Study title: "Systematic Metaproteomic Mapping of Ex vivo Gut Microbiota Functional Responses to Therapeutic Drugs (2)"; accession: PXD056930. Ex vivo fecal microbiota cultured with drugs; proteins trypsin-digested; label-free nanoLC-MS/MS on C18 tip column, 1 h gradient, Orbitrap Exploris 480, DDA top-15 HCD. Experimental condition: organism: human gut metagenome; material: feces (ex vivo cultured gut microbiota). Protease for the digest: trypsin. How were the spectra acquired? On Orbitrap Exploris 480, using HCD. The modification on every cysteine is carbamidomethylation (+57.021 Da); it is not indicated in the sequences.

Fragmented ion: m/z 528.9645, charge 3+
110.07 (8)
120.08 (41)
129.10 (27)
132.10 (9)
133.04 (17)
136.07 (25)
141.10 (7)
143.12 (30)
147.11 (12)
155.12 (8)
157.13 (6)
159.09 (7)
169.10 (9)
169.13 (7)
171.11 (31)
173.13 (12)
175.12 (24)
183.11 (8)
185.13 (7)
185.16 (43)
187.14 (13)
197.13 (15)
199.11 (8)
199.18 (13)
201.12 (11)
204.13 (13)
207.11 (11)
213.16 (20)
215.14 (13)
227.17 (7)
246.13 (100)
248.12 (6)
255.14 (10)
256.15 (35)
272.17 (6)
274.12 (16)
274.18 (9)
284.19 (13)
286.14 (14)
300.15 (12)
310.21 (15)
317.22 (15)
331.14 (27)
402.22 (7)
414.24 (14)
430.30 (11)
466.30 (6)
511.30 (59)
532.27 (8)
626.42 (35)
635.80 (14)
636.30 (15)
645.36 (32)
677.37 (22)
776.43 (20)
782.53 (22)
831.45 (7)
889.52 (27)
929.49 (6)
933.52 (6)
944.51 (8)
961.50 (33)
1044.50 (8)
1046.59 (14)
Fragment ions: 175.12 (y1 +R) | 272.17 (y2 +P) | 414.24 (y4 +AA) | 511.30 (y5 +P) | 256.15 (y5 2+) | 215.14 (b2 +TL) | 961.50 (b9) | 255.14 (y2-NH3) | 677.37 (y13-NH3 2+) | 197.13 (b2-H2O) | 187.14 (a2) | 120.08 (Imm-F)
Ranking:
1) TLGRFELSGIPAAPR [0.90]
Calculated monoisotopic mass: 1583.8784 Da
Intensity explained: 26%
Precursor neutral mass: 1583.872 Da